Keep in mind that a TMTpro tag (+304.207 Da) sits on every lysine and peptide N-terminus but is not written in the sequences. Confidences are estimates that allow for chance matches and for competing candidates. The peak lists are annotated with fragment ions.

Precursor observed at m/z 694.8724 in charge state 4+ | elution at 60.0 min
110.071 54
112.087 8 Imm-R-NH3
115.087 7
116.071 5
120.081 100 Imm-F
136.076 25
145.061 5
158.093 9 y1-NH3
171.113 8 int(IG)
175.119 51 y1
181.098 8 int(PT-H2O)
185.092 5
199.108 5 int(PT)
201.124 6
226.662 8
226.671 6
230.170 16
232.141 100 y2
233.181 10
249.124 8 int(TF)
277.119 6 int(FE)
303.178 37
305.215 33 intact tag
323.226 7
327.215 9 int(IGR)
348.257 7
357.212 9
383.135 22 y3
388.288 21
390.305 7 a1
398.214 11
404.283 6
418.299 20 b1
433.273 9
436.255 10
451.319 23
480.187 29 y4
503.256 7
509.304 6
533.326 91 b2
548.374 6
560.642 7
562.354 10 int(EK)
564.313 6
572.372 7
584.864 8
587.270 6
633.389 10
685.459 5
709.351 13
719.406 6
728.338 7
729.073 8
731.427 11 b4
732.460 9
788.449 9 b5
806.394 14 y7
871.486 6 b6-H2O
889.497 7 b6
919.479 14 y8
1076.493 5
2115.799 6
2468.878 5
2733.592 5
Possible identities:
#1 LDPTGTFEKEMIGRIPC[Trioxidation]GR (0.90)
Mods: trioxidation on C17; Formula: C107[13C]14H200N28[15N]4O37S2; Monoisotopic mass: 2775.4545 Da; Mass error: +2.2 ppm; Matched intensity: 58%; Bond coverage: 11 of 18; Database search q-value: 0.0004; Protein: 2,4-dienoyl-CoA reductase [(3E)-enoyl-CoA-producing], mitochondrial (DECR1, Q16698); Organism: Homo sapiens; Stretches of unproven order: P3-T4, F7-M11, G13-I15

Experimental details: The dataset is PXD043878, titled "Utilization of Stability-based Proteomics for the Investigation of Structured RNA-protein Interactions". The sample was prepared from Homo sapiens. Sample details: strain: LNCaP; material: nuclear lysate. Protein digestion was performed with trypsin. Precursors were fragmented using HCD; instrument: Orbitrap Exploris 480.